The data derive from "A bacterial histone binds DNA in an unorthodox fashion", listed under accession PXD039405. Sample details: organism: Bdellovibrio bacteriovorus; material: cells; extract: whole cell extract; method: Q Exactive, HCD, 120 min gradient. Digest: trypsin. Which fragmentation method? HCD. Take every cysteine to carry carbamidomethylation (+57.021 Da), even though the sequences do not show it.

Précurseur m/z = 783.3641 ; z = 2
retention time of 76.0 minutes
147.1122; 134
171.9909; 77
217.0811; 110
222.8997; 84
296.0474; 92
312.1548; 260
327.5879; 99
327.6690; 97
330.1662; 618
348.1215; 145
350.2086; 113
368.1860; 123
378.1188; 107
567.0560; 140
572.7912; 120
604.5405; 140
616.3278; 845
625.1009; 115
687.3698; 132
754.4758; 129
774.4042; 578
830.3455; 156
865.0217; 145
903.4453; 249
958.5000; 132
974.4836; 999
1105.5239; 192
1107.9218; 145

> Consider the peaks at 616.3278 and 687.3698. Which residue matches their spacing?
Taking the difference yields 71.0420, in agreement with alanine (A), residue mass 71.0371.

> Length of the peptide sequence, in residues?
It has 15 residues.

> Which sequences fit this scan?
ITDMMAESAPTAAEK (confidence 0.99)

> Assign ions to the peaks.
y1 147.11
int(TD) 217.08
b3-H2O 312.15
b3 330.17
int(TDM) 348.12
int(DMM) 378.12
y6 616.33
y7 687.37
y8 774.40
y9 903.45
y10 974.48
y11 1105.52

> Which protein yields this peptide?
Flagellar motor switch protein FliG C-terminal domain-containing protein (B9G79_14110, A0A1Z3NB04, Bdellovibrio bacteriovorus), residues 103 to 117.

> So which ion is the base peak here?
What appears at m/z 974.4836 is y10, namely the last 10 residues (AESAPTAAEK), charge 1+.